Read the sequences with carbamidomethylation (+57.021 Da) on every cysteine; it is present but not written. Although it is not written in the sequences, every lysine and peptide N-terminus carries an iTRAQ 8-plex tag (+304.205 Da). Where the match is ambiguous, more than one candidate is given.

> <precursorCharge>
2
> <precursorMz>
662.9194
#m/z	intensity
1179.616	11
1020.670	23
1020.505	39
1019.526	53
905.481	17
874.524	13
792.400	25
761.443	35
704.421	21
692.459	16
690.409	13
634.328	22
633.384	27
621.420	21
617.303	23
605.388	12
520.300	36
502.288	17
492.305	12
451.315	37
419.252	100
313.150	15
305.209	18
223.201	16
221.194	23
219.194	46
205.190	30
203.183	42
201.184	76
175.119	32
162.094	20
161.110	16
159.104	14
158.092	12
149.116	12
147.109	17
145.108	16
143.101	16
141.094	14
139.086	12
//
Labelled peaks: 305.209 tag ion | 419.252 b1 | 451.315 y1 | 492.305 a2 | 502.288 b2-H2O | 520.300 b2 | 605.388 a3 | 621.420 y3 | 633.384 b3 | 692.459 y4 | 704.421 b4 | 761.443 b5 | 874.524 b6
First choice: NTLAGIK (99%)
Modifications: only the fixed ones | Precursor mass error: -7.0 ppm | Share of listed intensity explained: 36% | Bonds covered: 6 of 6 | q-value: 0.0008 | From protein: 60S ribosomal protein L34 (PTTT1_LOCUS48742, A0A8J9SEQ3) | Stretches of unproven order: none

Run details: Taxonomy: Phaeodactylum tricornutum. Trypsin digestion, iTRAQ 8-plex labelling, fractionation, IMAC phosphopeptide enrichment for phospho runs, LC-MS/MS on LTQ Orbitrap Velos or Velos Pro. Experimental condition: material: cells. Digestion protease: trypsin. The mass spectrometer used for acquisition was LTQ Orbitrap Velos.